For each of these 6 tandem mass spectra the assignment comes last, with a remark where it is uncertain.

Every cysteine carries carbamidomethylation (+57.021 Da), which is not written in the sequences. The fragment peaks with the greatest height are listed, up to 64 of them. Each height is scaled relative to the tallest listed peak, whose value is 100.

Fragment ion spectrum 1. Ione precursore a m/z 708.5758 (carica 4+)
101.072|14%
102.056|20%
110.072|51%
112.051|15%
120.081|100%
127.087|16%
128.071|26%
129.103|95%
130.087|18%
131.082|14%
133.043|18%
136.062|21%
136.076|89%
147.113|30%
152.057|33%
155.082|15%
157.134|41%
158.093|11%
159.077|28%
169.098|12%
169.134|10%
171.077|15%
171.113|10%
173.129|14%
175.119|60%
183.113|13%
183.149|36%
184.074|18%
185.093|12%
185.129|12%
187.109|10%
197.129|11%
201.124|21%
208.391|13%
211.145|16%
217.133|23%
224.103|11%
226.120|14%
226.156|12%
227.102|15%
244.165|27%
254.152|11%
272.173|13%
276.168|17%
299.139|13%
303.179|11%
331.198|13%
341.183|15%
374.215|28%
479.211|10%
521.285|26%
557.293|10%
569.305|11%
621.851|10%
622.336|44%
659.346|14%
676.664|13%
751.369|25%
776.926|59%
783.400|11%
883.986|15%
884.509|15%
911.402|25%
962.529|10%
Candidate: KS[Phospho]GEGKPISIYYGSNTGTCETFAQR
Match probability: 30%
Runners-up: KSGEGKPISIY[Phospho]YGSNTGTCETFAQR - 15%; KSGEGKPIS[Phospho]IYYGSNTGTCETFAQR - 15%; KSGEGKPISIYY[Phospho]GSNTGTCETFAQR - 15%
These differ only in where the modification sits.
Annotation for the leading candidate:
101.072|14% <Q immonium>
102.056|20% <E immonium>
110.072|51% <?>
112.051|15% <?>
120.081|100% <F immonium>
127.087|16% <?>
128.071|26% <?>
129.103|95% <?>
130.087|18% <?>
131.082|14% <?>
133.043|18% <C(cam) immonium>
136.062|21% <?>
136.076|89% <Y immonium>
147.113|30% <?>
152.057|33% <?>
155.082|15% <?>
157.134|41% <?>
158.093|11% <y1-NH3>
159.077|28% <?>
169.098|12% <?>
169.134|10% <?>
171.077|15% <?>
171.113|10% <?>
173.129|14% <?>
175.119|60% <y1>
183.113|13% <?>
183.149|36% <?>
184.074|18% <?>
185.093|12% <?>
185.129|12% <?>
187.109|10% <?>
197.129|11% <?>
201.124|21% <?>
208.391|13% <?>
211.145|16% <?>
217.133|23% <?>
224.103|11% <?>
226.120|14% <?>
226.156|12% <?>
227.102|15% <?>
244.165|27% <?>
254.152|11% <?>
272.173|13% <?>
276.168|17% <?>
299.139|13% <?>
303.179|11% <y2>
331.198|13% <?>
341.183|15% <?>
374.215|28% <y3>
479.211|10% <?>
521.285|26% <y4>
557.293|10% <?>
569.305|11% <b6-H3PO4>
621.851|10% <?>
622.336|44% <y5>
659.346|14% <?>
676.664|13% <?>
751.369|25% <y6>
776.926|59% <?>
783.400|11% <?>
883.986|15% <?>
884.509|15% <?>
911.402|25% <y7>
962.529|10% <?>

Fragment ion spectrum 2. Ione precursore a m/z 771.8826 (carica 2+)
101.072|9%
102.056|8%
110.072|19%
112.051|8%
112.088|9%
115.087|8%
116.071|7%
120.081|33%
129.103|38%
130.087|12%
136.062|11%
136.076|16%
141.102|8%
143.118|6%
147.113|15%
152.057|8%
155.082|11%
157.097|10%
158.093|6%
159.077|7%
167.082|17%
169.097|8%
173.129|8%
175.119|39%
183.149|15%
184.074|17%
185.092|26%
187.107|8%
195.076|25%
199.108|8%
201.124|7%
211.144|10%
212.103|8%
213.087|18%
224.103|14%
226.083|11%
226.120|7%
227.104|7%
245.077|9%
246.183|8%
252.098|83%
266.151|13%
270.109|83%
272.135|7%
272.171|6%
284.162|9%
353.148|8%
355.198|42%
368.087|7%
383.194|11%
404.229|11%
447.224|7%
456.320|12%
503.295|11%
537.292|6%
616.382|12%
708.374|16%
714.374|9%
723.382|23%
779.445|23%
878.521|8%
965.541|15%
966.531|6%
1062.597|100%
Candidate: [Acetyl]-S[Phospho]TGLPSVYIVSAAR
Match probability: 60%
Runners-up: [Acetyl]-ST[Phospho]GLPSVYIVSAAR - 35%
These differ only in where the modification sits.
Annotation for the leading candidate:
101.072|9% <?>
102.056|8% <?>
110.072|19% <?>
112.051|8% <?>
112.088|9% <R-NH3 immonium>
115.087|8% <?>
116.071|7% <?>
120.081|33% <?>
129.103|38% <?>
130.087|12% <?>
136.062|11% <?>
136.076|16% <Y immonium>
141.102|8% <?>
143.118|6% <?>
147.113|15% <?>
152.057|8% <?>
155.082|11% <?>
157.097|10% <?>
158.093|6% <y1-NH3>
159.077|7% <?>
167.082|17% <?>
169.097|8% <?>
173.129|8% <?>
175.119|39% <y1>
183.149|15% <?>
184.074|17% <?>
185.092|26% <?>
187.107|8% <?>
195.076|25% <?>
199.108|8% <?>
201.124|7% <?>
211.144|10% <?>
212.103|8% <?>
213.087|18% <b2-H3PO4>
224.103|14% <?>
226.083|11% <?>
226.120|7% <?>
227.104|7% <?>
245.077|9% <?>
246.183|8% <?>
252.098|83% <?>
266.151|13% <PSV-H2O internal>
270.109|83% <b3-H3PO4>
272.135|7% <?>
272.171|6% <?>
284.162|9% <PSV internal>
353.148|8% <?>
355.198|42% <GLPS internal>
368.087|7% <b3>
383.194|11% <b4-H3PO4>
404.229|11% <y4>
447.224|7% <PSVY internal>
456.320|12% <?>
503.295|11% <y5>
537.292|6% <?>
616.382|12% <y6>
708.374|16% <?>
714.374|9% <?>
723.382|23% <?>
779.445|23% <y7>
878.521|8% <y8>
965.541|15% <y9>
966.531|6% <?>
1062.597|100% <y10>

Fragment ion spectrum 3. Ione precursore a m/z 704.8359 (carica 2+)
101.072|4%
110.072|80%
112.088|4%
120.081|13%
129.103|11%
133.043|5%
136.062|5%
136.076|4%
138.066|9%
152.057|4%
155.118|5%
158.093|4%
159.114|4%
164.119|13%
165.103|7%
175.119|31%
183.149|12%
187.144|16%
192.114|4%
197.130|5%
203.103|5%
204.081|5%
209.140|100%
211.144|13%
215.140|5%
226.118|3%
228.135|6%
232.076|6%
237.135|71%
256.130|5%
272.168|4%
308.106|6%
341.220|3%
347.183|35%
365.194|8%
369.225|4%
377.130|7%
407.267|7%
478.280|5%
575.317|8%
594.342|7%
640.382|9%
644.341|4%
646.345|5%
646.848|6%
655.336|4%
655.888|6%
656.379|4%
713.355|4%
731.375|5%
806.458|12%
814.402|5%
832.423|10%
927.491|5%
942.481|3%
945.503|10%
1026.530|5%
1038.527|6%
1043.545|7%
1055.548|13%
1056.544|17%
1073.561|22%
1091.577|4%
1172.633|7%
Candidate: HVQIT[Phospho]SSGTLER as its M+1 isotope
Match probability: 90%
Calculated mass: 1406.6555 Da; Bond coverage: 5 of 11
Annotation:
101.072|4% <Q immonium>
110.072|80% <H immonium>
112.088|4% <R-NH3 immonium>
120.081|13% <?>
129.103|11% <?>
133.043|5% <?>
136.062|5% <?>
136.076|4% <?>
138.066|9% <?>
152.057|4% <?>
155.118|5% <?>
158.093|4% <y1-NH3>
159.114|4% <?>
164.119|13% <?>
165.103|7% <?>
175.119|31% <y1>
183.149|12% <?>
187.144|16% <TL-CO internal>
192.114|4% <?>
197.130|5% <TL-H2O internal>
203.103|5% <?>
204.081|5% <?>
209.140|100% <a2>
211.144|13% <?>
215.140|5% <TL internal>
226.118|3% <?>
228.135|6% <VQ internal>
232.076|6% <?>
237.135|71% <b2>
256.130|5% <?>
272.168|4% <?>
308.106|6% <?>
341.220|3% <VQI internal>
347.183|35% <b3-H2O>
365.194|8% <b3>
369.225|4% <?>
377.130|7% <?>
407.267|7% <?>
478.280|5% <b4>
575.317|8% <y5>
594.342|7% <?>
640.382|9% <?>
644.341|4% <y6-H2O>
646.345|5% <?>
646.848|6% <?>
655.336|4% <?>
655.888|6% <?>
656.379|4% <?>
713.355|4% <?>
731.375|5% <y7-H2O>
806.458|12% <?>
814.402|5% <?>
832.423|10% <y8-H3PO4>
927.491|5% <?>
942.481|3% <?>
945.503|10% <y9-H3PO4>
1026.530|5% <?>
1038.527|6% <?>
1043.545|7% <?>
1055.548|13% <?>
1056.544|17% <?>
1073.561|22% <y10-H3PO4>
1091.577|4% <?>
1172.633|7% <y11-H3PO4>

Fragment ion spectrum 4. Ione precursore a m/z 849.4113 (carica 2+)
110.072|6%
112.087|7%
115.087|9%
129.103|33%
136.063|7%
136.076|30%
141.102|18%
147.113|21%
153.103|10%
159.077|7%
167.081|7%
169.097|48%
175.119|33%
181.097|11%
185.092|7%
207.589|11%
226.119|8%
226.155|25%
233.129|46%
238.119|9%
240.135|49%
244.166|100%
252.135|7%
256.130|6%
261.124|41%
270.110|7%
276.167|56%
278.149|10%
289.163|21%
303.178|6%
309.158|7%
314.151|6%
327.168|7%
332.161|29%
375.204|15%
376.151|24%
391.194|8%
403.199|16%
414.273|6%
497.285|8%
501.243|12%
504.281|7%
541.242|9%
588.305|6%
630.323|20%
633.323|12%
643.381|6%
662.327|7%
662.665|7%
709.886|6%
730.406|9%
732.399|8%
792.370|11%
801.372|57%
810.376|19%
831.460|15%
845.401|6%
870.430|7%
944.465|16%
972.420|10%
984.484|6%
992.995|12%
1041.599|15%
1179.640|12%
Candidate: YPAASS[Phospho]PITSGTAGLPK
Match probability: 75%
Runners-up: YPAAS[Phospho]SPITSGTAGLPK - 25%
These differ only in where the modification sits.
Annotation for the leading candidate:
110.072|6% <?>
112.087|7% <?>
115.087|9% <?>
129.103|33% <y1-H2O>
136.063|7% <?>
136.076|30% <Y immonium>
141.102|18% <?>
147.113|21% <y1>
153.103|10% <?>
159.077|7% <?>
167.081|7% <?>
169.097|48% <?>
175.119|33% <?>
181.097|11% <?>
185.092|7% <?>
207.589|11% <?>
226.119|8% <?>
226.155|25% <y2-H2O>
233.129|46% <a2>
238.119|9% <?>
240.135|49% <PAA internal>
244.166|100% <y2>
252.135|7% <?>
256.130|6% <?>
261.124|41% <b2>
270.110|7% <?>
276.167|56% <?>
278.149|10% <?>
289.163|21% <?>
303.178|6% <?>
309.158|7% <?>
314.151|6% <b3-H2O>
327.168|7% <PAAS internal>
332.161|29% <b3>
375.204|15% <a4>
376.151|24% <?>
391.194|8% <?>
403.199|16% <b4>
414.273|6% <y4>
497.285|8% <?>
501.243|12% <?>
504.281|7% <?>
541.242|9% <?>
588.305|6% <?>
630.323|20% <?>
633.323|12% <?>
643.381|6% <y7>
662.327|7% <?>
662.665|7% <?>
709.886|6% <?>
730.406|9% <y8>
732.399|8% <?>
792.370|11% <?>
801.372|57% <?>
810.376|19% <?>
831.460|15% <y9>
845.401|6% <?>
870.430|7% <b9-H3PO4>
944.465|16% <?>
972.420|10% <?>
984.484|6% <?>
992.995|12% <?>
1041.599|15% <y11>
1179.640|12% <?>

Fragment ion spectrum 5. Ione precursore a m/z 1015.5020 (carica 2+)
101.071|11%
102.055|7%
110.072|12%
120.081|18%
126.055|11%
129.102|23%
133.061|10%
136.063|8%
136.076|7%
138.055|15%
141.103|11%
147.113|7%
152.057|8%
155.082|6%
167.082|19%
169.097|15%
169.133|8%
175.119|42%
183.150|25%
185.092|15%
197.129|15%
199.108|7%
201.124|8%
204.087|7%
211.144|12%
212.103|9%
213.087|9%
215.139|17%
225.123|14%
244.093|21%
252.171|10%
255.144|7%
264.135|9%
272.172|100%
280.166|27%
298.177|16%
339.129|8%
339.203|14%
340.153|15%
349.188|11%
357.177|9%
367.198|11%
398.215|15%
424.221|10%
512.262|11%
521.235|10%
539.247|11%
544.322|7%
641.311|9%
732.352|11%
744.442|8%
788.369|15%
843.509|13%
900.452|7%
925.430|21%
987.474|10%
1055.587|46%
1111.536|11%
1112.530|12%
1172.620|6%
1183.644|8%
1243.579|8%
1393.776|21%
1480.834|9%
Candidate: DGS[Phospho]PISPIQPDVTVLQQR
Match probability: 75%
Runners-up: DGSPIS[Phospho]PIQPDVTVLQQR - 25%
These differ only in where the modification sits.
Annotation for the leading candidate:
101.071|11% <Q immonium>
102.055|7% <?>
110.072|12% <?>
120.081|18% <?>
126.055|11% <?>
129.102|23% <?>
133.061|10% <?>
136.063|8% <?>
136.076|7% <?>
138.055|15% <?>
141.103|11% <?>
147.113|7% <?>
152.057|8% <?>
155.082|6% <?>
167.082|19% <?>
169.097|15% <?>
169.133|8% <?>
175.119|42% <y1>
183.150|25% <?>
185.092|15% <?>
197.129|15% <?>
199.108|7% <?>
201.124|8% <?>
204.087|7% <?>
211.144|12% <?>
212.103|9% <?>
213.087|9% <?>
215.139|17% <?>
225.123|14% <?>
244.093|21% <?>
252.171|10% <?>
255.144|7% <?>
264.135|9% <?>
272.172|100% <?>
280.166|27% <?>
298.177|16% <?>
339.129|8% <b4-H3PO4>
339.203|14% <?>
340.153|15% <?>
349.188|11% <?>
357.177|9% <?>
367.198|11% <?>
398.215|15% <?>
424.221|10% <?>
512.262|11% <?>
521.235|10% <?>
539.247|11% <b6-H3PO4>
544.322|7% <y4>
641.311|9% <?>
732.352|11% <?>
744.442|8% <y6>
788.369|15% <?>
843.509|13% <y7>
900.452|7% <?>
925.430|21% <?>
987.474|10% <?>
1055.587|46% <y9>
1111.536|11% <?>
1112.530|12% <?>
1172.620|6% <?>
1183.644|8% <y10>
1243.579|8% <?>
1393.776|21% <y12>
1480.834|9% <y13>

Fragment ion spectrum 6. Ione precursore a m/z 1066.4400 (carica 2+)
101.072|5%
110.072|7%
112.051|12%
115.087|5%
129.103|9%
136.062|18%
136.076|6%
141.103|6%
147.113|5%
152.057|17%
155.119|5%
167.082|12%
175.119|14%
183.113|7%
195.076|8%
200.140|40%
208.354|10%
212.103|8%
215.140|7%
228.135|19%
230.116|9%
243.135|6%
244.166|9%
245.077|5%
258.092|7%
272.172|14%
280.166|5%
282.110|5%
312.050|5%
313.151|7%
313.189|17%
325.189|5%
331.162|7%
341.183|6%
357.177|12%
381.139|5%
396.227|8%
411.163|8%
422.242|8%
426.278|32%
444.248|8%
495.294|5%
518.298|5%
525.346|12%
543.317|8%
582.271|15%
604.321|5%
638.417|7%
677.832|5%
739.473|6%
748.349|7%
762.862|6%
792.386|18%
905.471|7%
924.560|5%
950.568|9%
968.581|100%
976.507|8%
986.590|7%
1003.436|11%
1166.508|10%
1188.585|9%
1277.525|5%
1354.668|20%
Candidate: AALS[Phospho]PCPS[Phospho]PDALGSSTSTPR
Match probability: 90%
Calculated mass: 2130.8694 Da; Bond coverage: 6 of 19; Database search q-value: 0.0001
Annotation:
101.072|5% <?>
110.072|7% <?>
112.051|12% <?>
115.087|5% <a2>
129.103|9% <?>
136.062|18% <?>
136.076|6% <?>
141.103|6% <?>
147.113|5% <?>
152.057|17% <?>
155.119|5% <?>
167.082|12% <?>
175.119|14% <y1>
183.113|7% <?>
195.076|8% <?>
200.140|40% <?>
208.354|10% <?>
212.103|8% <?>
215.140|7% <?>
228.135|19% <?>
230.116|9% <?>
243.135|6% <?>
244.166|9% <?>
245.077|5% <?>
258.092|7% <?>
272.172|14% <y2>
280.166|5% <?>
282.110|5% <?>
312.050|5% <?>
313.151|7% <?>
313.189|17% <?>
325.189|5% <b4-H3PO4>
331.162|7% <?>
341.183|6% <?>
357.177|12% <?>
381.139|5% <?>
396.227|8% <?>
411.163|8% <?>
422.242|8% <b5-H3PO4>
426.278|32% <?>
444.248|8% <?>
495.294|5% <?>
518.298|5% <?>
525.346|12% <?>
543.317|8% <?>
582.271|15% <b6-H3PO4>
604.321|5% <?>
638.417|7% <?>
677.832|5% <y14-H3PO4++>
739.473|6% <?>
748.349|7% <?>
762.862|6% <?>
792.386|18% <y8>
905.471|7% <y9>
924.560|5% <?>
950.568|9% <?>
968.581|100% <?>
976.507|8% <y10>
986.590|7% <?>
1003.436|11% <?>
1166.508|10% <?>
1188.585|9% <y12>
1277.525|5% <?>
1354.668|20% <y14-H3PO4>

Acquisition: Sample species: Neurospora crassa. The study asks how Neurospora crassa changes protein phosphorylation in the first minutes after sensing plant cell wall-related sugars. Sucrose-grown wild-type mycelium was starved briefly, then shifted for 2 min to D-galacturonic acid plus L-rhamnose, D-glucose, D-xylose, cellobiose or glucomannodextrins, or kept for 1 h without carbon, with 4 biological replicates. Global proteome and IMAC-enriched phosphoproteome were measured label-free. Mycelia lysed, reduced, alkylated, trypsin digested, C18 desalted; 200 µg peptides enriched for phosphopeptides by Fe3+-NTA IMAC; label-free LC-MS/MS on Q Exactive (HF) for global and phospho-proteome. Protein cleavage by trypsin.